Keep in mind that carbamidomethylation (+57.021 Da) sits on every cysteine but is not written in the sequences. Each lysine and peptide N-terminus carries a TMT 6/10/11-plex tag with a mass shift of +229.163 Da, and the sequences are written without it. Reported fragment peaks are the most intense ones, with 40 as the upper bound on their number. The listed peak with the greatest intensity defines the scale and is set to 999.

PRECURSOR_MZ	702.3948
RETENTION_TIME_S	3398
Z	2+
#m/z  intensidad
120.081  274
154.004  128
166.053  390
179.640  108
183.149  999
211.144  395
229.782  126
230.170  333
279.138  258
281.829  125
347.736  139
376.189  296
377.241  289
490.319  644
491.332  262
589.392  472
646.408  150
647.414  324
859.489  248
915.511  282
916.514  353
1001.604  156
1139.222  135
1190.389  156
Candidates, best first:
1. FLVGPDGIPIM[Oxidation] 0.99
Modified residues: oxidation on M11; Chemical formula: C63[13C]4H107N12[15N]O17S; Monoisotopic mass: 1402.7733 Da; Precursor error: +1.2 ppm; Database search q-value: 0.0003; Source protein: Glutathione peroxidase 3 (GPX3, P22352); Organism: Homo sapiens; Neutral mass: 1402.775 Da; Termini: one end was not made by the enzyme; Order not fixed by the main ion series: P5-G7
Peak annotations: 120.081 -> imm. F, 166.053 -> y1, 183.149 -> internal IP-CO, 211.144 -> internal IP, 230.170 -> whole tag, 279.138 -> y2, 376.189 -> y3, 377.241 -> b1, 490.319 -> b2, 589.392 -> b3, 646.408 -> b4, 915.511 -> b7

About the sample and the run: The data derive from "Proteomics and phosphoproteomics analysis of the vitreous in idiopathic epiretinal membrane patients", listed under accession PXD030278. Organism: Homo sapiens. Vitreous lysed with protease and phosphatase inhibitors, acetone-precipitated, trypsin-digested, TMT-labelled, high-pH RP fractionated into 9 fractions, IMAC phosphopeptide enrichment; nanoLC-MS/MS on Orbitrap Exploris 480 with FAIMS, DDA HCD. Recorded for this sample: material: vitreous humor. Protease: trypsin. Spectra were recorded on Orbitrap Exploris 480 using HCD fragmentation.